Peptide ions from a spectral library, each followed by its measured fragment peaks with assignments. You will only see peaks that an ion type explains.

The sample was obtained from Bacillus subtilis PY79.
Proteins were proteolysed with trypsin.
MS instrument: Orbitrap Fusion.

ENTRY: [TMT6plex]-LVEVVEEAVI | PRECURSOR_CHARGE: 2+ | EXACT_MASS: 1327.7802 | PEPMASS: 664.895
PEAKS
m/z 102.055 (19) <Imm-E>
m/z 201.123 (5) <int(VE-CO)>
m/z 229.118 (9) <int(VE)>
m/z 230.170 (18) <tag ion>
m/z 231.097 (3) <int(EE-CO)>
m/z 241.082 (10) <int(EE-H2O)>
m/z 259.092 (14) <int(EE)>
m/z 343.254 (7) <b1>
m/z 442.323 (8) <b2>
m/z 571.366 (49) <b3>
m/z 642.440 (7) <a4>
m/z 670.435 (100) <b4>
m/z 769.504 (66) <b5>
m/z 870.550 (4) <a6>
m/z 898.547 (57) <b6>
m/z 999.596 (5) <a7>
m/z 1027.590 (32) <b7>
m/z 1098.626 (12) <b8>
Confidence in the match: 99%

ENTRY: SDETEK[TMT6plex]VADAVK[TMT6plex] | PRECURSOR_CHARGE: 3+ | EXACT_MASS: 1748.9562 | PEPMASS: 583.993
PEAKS
m/z 102.055 (9) <Imm-E>
m/z 175.072 (7) <a2>
m/z 203.067 (16) <b2>
m/z 230.171 (72) <tag ion>
m/z 376.277 (100) <y1>
m/z 475.346 (28) <y2>
m/z 546.383 (32) <y3>
m/z 588.358 (16) <int(TEK[TMT6plex])>
m/z 661.411 (33) <y4>
m/z 732.448 (34) <y5>
m/z 831.518 (8) <y6>
m/z 901.453 (7) <b6-H2O>
m/z 919.460 (8) <b6>
m/z 1188.777 (9) <y7>
m/z 1317.825 (8) <y8>
Confidence in the match: 99%